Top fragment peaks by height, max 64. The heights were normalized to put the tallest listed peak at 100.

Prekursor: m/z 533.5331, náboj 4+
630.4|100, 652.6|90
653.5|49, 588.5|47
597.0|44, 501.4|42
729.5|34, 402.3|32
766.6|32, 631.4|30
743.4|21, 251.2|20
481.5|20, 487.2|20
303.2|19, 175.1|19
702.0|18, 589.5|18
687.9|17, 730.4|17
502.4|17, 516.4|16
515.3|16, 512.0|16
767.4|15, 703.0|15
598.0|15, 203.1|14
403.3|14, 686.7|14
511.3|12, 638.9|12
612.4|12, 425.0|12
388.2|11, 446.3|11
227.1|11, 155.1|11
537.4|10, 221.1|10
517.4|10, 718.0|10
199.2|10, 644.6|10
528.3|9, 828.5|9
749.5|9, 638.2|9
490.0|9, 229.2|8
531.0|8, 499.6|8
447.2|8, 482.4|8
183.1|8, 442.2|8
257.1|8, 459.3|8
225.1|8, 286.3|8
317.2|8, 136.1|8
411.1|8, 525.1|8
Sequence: none found
Precursor neutral mass: 2130.103 Da

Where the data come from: Protease: trypsin. The measurements used Orbitrap Fusion as the mass spectrometer and HCD for fragmentation. Fragment masses are of low resolution, good to about 0.5 m/z.